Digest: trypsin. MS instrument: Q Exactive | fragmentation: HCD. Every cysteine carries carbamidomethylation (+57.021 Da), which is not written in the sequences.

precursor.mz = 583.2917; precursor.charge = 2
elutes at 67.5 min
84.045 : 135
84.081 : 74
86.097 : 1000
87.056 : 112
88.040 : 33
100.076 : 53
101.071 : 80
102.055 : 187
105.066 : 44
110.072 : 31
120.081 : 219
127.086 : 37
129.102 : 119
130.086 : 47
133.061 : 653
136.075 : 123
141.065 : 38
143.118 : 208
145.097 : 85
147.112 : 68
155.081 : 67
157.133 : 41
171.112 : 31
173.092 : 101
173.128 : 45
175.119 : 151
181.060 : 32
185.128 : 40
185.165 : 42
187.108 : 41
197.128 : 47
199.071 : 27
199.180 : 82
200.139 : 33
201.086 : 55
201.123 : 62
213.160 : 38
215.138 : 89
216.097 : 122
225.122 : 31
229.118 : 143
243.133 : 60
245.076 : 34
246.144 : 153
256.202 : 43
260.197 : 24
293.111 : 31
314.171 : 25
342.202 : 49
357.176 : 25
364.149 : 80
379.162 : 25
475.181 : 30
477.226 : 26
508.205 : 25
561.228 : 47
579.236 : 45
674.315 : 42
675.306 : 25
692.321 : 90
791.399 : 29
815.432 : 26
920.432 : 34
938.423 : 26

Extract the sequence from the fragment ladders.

The uncharged mass of the precursor at m/z 583.2917 (2+) is 1164.569 Da.

The b ions, taken from the N-terminus, build up from a proton (1.007):
b2 216.097: +215.090 = a gap that may be N + T, or Q + S (this step gives no order)
b3 379.162: +163.065 = Y
b4 508.205: +129.043 = E
b5 579.236: +71.031 = A
b6 692.321: +113.085 = L/I
b7 791.399: +99.078 = V
b8 920.432: +129.033 = E
(MH+ - H2O) less the final b ion: 227.13 = a gap that may be A + R, or L/I + N, or Q + V (this step gives no order)

The steps fix <gap 215.090>YEALVE<gap 227.13>, where a mass stands for residues that they leave open. I and L are not distinguished.

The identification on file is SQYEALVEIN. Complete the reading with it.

The gap of 215.090 is SQ, calculated 215.091.
The gap of 227.13 is IN, calculated 227.127.
Whole peptide: calculated 1164.566 Da, measured 1164.569.

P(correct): 0.99
Annotated peaks: 86.097: imm. L/I, 133.061: y(1), 102.055: imm. E, 246.144: y(2), 229.118: y(2)-NH3, 84.045: imm. E-H2O, 136.075: imm. Y, 216.097: b(2), 87.056: imm. N, 173.092: internal-EA-CO, 692.321: b(6), 215.138: internal-EI-CO, 101.071: imm. Q, 364.149: internal-YEA, 243.133: internal-EI, 201.086: internal-EA, 342.202: internal-LVE, 561.228: b(5)-H2O, 579.236: b(5), 674.315: b(6)-H2O, 185.165: internal-LV-CO, 157.133: internal-AL-CO, 185.128: internal-AL, 213.160: internal-LV, 920.432: b(8), 293.111: internal-YE, 225.122: internal-EI-H2O, 791.399: b(7), 199.071: b(2)-NH3, 508.205: b(4), 357.176: y(3)-H2O, 314.171: internal-EAL, 379.162: b(3)